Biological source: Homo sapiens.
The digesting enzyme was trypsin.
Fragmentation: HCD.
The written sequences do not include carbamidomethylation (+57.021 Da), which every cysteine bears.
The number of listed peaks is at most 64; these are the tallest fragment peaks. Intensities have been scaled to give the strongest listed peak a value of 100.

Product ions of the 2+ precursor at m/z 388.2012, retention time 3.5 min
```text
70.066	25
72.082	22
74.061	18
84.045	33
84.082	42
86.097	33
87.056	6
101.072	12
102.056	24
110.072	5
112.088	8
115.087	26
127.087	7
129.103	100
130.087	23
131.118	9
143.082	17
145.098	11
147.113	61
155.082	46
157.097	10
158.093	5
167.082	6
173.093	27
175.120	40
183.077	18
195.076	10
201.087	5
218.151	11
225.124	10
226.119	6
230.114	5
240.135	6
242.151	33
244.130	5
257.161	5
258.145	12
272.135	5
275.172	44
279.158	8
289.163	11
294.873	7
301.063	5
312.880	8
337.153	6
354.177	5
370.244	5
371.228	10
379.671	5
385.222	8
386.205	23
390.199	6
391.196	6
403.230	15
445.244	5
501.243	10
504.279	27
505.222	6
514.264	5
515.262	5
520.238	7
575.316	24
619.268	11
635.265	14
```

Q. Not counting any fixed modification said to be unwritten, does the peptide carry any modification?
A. Modifications to report: none.

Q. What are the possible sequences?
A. EAATQGAK
Probability: 99%

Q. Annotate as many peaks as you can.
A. 147.113: y1, 218.151: y2, 275.172: y3, 403.230: y4, 504.279: y5, 575.316: y6, 201.087: b2, 129.103: y1-H2O, 130.087: y1-NH3, 257.161: y3-H2O, 258.145: y3-NH3, 385.222: y4-H2O, 386.205: y4-NH3, 279.158: y6-H2O++, 183.077: b2-H2O, 102.056: a1, 173.093: a2, 244.130: a3, 74.061: imm T, 84.045: imm E-H2O, 84.082: imm K-NH3, 101.072: imm Q

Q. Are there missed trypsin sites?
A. It has none.

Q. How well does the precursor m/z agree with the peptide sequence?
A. Computed m/z 388.2009, giving +0.9 ppm error.

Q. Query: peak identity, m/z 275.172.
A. It is y3 at m/z 275.172: the last 3 residues (GAK), charge 1+.

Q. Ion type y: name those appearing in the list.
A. y1, y2, y3, y4, y5 and y6.